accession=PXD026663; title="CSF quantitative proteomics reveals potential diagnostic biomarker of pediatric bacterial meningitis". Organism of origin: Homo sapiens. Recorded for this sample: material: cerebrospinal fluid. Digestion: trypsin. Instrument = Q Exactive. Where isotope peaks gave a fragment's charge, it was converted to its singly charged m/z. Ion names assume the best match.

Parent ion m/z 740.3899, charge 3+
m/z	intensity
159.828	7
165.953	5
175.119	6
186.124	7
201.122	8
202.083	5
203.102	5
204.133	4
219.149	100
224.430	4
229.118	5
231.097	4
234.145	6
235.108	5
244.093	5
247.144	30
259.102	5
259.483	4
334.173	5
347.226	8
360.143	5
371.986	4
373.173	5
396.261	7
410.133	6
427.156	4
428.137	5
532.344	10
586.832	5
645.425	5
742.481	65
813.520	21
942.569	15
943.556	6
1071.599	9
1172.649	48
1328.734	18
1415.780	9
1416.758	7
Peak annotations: 234.145 (y2+ +SK); 347.226 (y3+ +L); 532.344 (y4+ +K(cam)); 645.425 (y5+ +L); 742.481 (y6+ +P); 813.520 (y7+ +A); 942.569 (y8+ +E); 1071.599 (y9+ +E); 1172.649 (y10+ +T); 586.832 (y10++); 1328.734 (y12+ +GV); 1415.780 (y13+ +S); 247.144 (b2+ +VF); 334.173 (b3+ +S); 219.149 (a2+); 201.122 (internal LS); 202.083 (internal SN); 203.102 (internal TE-CO); 229.118 (internal DL); 231.097 (internal TE); 235.108 (internal FS); 244.093 (internal GAD); 259.102 (internal SNG); 373.173 (internal DLSG); 396.261 (internal PLK(cam))
Sequence: VFSNGADLSGVTEEAPLK(cam)LSK
Conf.: 0.85
Competing matches: something unlisted - 0.15
PTMs: carbamidomethylation on K18 | Chemical formula: C97H159N25O34 | Explained intensity: 85%